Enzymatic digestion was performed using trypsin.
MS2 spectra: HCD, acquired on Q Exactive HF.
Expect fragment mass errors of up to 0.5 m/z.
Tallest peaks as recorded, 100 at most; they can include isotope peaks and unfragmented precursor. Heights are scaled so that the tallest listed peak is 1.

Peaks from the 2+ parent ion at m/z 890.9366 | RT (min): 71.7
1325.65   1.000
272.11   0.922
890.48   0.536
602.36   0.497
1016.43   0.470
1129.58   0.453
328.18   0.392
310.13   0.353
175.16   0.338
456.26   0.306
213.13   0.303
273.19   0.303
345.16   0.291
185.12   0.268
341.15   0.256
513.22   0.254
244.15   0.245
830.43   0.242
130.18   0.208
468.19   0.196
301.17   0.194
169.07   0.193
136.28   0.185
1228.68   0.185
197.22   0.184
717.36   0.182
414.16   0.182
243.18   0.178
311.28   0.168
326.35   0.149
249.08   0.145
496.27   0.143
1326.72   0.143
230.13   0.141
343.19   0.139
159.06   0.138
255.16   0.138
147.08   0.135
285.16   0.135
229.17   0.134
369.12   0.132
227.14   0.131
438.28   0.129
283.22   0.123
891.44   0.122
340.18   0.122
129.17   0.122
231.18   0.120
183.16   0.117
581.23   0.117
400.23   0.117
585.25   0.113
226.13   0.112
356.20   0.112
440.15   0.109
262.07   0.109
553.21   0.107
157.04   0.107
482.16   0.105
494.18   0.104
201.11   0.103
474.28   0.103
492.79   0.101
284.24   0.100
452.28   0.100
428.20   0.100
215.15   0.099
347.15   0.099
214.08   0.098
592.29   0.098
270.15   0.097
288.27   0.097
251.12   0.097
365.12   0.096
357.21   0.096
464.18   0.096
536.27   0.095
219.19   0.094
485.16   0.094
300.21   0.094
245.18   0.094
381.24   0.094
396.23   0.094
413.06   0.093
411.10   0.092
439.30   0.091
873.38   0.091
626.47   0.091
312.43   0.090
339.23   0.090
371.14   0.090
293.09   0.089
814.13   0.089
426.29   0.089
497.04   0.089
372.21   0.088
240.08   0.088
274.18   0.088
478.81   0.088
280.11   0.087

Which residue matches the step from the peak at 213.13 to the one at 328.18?
The residue matching the gap of 115.05 is aspartate (D), residue mass 115.03.

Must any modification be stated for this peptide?
No, none.

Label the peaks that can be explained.
159.06 is W immonium, 175.16 is y(1), 185.12 is a(2), 213.13 is b(2), 229.17 is y(2)-NH3, 300.21 is a(3), 310.13 is b(3)-H2O, 328.18 is b(3), 343.19 is y(3), 428.20 is a(4), 438.28 is b(4)-H2O, 456.26 is b(4) or y(4)-H2O, 474.28 is y(4), 536.27 is b(5)-NH3, 553.21 is b(5), 602.36 is y(5), 717.36 is y(6), 830.43 is y(7), 1016.43 is y(8), 1129.58 is y(9), 1228.68 is y(10), 1325.65 is y(11), 1326.72 is y(11) isotope

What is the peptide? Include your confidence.
DPDQPVLWLDQMPAR (almost certain, 98%)

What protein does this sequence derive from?
Tetratricopeptide repeat protein 13 (TTC13, Q8NBP0), residues 577 to 591.

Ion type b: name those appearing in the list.
b2, b3 and b5.

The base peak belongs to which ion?
m/z 1325.65 is due to y(11), that is, the last 11 residues (PVLWLDQMPAR), charge 1+.